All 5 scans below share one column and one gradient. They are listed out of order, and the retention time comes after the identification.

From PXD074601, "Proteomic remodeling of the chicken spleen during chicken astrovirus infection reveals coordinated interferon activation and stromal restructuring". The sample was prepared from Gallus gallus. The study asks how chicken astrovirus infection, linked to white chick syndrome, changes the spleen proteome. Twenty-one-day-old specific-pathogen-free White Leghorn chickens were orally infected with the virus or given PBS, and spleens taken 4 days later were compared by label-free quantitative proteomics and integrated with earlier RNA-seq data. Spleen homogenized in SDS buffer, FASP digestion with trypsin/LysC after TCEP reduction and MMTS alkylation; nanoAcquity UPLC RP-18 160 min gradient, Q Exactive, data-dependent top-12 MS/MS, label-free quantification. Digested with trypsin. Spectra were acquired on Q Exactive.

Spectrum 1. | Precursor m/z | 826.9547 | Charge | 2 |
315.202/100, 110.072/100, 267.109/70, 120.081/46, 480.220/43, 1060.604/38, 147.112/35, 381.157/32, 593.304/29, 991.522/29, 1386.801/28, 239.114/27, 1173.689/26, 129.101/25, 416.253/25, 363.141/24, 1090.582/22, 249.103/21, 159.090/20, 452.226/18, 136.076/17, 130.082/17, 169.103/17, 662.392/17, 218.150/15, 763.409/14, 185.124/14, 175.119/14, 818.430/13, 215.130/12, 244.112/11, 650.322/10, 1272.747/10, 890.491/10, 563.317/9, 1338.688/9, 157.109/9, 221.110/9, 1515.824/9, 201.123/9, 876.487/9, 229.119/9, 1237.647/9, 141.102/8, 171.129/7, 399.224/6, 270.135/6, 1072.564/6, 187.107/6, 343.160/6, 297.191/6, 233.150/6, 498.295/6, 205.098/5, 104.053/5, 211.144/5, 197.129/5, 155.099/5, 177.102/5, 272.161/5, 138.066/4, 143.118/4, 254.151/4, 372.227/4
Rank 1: HENVIGLLDVFTPAK (confidence 0.99)
Peak labels:
mz,ion
110.07,H immonium
120.08,F immonium
129.10,y1-H2O
147.11,y1
201.12,y2-NH3
218.15,y2
229.12,internal LD
239.11,a2
267.11,b2
297.19,y3-H2O
315.20,y3
343.16,internal ENV
363.14,b3-H2O
381.16,b3
399.22,y4-NH3
416.25,y4
452.23,a4
480.22,b4
563.32,y5
593.30,b5
650.32,b6
662.39,y6
763.41,b7
818.43,prec-NH3^2+
876.49,b8
890.49,y8
991.52,b9
1060.60,y10
1072.56,b10-H2O
1090.58,b10
1173.69,y11
1237.65,b11
1272.75,y12
1338.69,b12
1386.80,y13
1515.82,y14
RT: 140.4 min

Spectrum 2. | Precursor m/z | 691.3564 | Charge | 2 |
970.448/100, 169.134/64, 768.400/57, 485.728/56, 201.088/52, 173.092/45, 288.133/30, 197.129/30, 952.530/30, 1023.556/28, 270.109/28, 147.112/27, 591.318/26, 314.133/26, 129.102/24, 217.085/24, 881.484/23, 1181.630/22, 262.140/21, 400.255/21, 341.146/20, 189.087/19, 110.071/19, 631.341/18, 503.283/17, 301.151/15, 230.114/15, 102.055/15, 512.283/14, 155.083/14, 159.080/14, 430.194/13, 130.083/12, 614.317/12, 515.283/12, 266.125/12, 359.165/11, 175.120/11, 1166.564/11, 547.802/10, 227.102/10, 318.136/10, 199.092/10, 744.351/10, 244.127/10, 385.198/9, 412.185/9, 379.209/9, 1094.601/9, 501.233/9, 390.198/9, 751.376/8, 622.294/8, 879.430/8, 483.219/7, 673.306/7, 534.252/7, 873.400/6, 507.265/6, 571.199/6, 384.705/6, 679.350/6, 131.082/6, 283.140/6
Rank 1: AESAAAIHQLQDK (confidence 0.99)
Peak labels:
mz,ion
102.06,E immonium
110.07,H immonium
129.10,y1-H2O
147.11,y1
173.09,a2
201.09,b2
230.11,internal SAA
244.13,y2-H2O
262.14,y2
266.13,internal HQ
270.11,b3-H2O
301.15,internal SAAA
341.15,b4-H2O
379.21,internal IHQ
384.71,y6^2+
390.20,y3
412.19,b5-H2O
430.19,b5
483.22,b6-H2O
501.23,b6
503.28,y4
507.27,internal HQLQ
512.28,y9^2+
547.80,y10^2+
591.32,y11^2+
614.32,b7
631.34,y5
751.38,b8
768.40,y6
879.43,b9
881.48,y7
952.53,y8
1023.56,y9
1094.60,y10
1181.63,y11
RT: 37.2 min

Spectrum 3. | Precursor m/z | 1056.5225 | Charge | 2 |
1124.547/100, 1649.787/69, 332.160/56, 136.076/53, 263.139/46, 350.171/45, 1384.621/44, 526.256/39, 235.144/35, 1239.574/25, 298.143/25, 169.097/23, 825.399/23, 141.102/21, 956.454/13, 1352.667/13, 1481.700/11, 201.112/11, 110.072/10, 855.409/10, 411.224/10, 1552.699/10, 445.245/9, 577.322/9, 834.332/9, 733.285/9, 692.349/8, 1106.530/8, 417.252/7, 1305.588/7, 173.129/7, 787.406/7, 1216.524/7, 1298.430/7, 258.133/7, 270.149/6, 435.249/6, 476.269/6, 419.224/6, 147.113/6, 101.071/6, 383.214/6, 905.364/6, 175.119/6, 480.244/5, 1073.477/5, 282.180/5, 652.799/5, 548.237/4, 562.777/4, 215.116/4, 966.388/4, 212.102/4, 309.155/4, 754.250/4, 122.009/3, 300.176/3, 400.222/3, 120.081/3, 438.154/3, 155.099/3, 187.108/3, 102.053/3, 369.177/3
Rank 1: YVSLPAELDPATYDTSLEK (confidence 0.99)
Peak labels:
mz,ion
136.08,Y immonium
141.10,internal PA-CO
147.11,y1
169.10,internal PA
187.11,internal VS
235.14,a2
263.14,b2
282.18,internal LPA
332.16,b3-H2O
350.17,b3
411.22,internal LPAE
445.25,b4-H2O
476.27,y4
548.24,internal PATYD
562.78,y10^2+
577.32,y5
692.35,y6
825.40,y15^2+
855.41,y7
956.45,y8
1106.53,y10-H2O
1124.55,y10
1239.57,y11
1352.67,y12
1481.70,y13
1649.79,y15
RT: 131.3 min

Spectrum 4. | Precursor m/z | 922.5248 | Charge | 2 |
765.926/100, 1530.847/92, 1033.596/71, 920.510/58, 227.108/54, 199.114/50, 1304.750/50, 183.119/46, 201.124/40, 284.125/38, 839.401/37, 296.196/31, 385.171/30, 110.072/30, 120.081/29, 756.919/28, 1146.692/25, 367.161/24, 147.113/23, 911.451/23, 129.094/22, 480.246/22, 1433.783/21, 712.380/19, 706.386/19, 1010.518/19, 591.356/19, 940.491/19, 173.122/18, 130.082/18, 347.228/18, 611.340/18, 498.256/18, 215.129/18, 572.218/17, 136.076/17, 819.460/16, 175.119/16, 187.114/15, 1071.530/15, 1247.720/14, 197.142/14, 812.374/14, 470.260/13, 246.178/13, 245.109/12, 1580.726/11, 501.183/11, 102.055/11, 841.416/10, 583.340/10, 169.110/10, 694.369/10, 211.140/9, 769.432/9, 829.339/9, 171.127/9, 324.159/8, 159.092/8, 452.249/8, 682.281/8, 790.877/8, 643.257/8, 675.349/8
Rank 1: VTIPEGTILTLDMLTVK (confidence 0.99)
Peak labels:
mz,ion
102.06,E immonium
147.11,y1
201.12,b2
246.18,y2
284.13,internal PEG
296.20,b3-H2O
347.23,y3
385.17,internal PEGT
452.25,y8-NH3^2+
498.26,internal PEGTI
591.36,y5
611.34,internal PEGTIL
706.39,y6
756.92,y14-H2O^2+
765.93,y14^2+
819.46,y7
920.51,y8
1033.60,y9
1146.69,y10
1247.72,y11
1304.75,y12
1433.78,y13
1530.85,y14
RT: 164.6 min

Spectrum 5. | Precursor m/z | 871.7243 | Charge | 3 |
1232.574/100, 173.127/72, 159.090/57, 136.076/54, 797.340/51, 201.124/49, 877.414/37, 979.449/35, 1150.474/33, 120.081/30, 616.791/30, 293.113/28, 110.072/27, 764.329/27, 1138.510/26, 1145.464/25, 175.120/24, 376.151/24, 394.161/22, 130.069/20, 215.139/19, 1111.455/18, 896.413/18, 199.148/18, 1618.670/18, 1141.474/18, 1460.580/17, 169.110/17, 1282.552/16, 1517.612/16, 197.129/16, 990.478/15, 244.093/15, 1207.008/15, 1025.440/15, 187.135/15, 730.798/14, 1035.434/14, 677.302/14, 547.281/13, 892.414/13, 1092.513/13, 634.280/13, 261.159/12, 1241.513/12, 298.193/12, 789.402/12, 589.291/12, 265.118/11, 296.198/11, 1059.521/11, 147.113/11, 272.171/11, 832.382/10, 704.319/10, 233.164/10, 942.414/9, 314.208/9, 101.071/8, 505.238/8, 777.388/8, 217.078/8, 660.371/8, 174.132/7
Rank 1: SLLTEADAGHTEFTDEVYENESR (confidence 0.99)
Peak labels:
mz,ion
110.07,H immonium
120.08,F immonium
136.08,Y immonium
173.13,a2
174.13,a2 iso1
175.12,y1
201.12,b2
244.09,internal DAG
296.20,b3-H2O
314.21,b3
505.24,y4
634.28,y5
797.34,y6
896.41,y7
942.41,y16^2+
1025.44,y8
1035.43,y18^2+
1141.47,y20-H2O^2+
1150.47,y20^2+
1207.01,y21^2+
1241.51,y10
1517.61,y12
1618.67,y13
RT: 103.2 min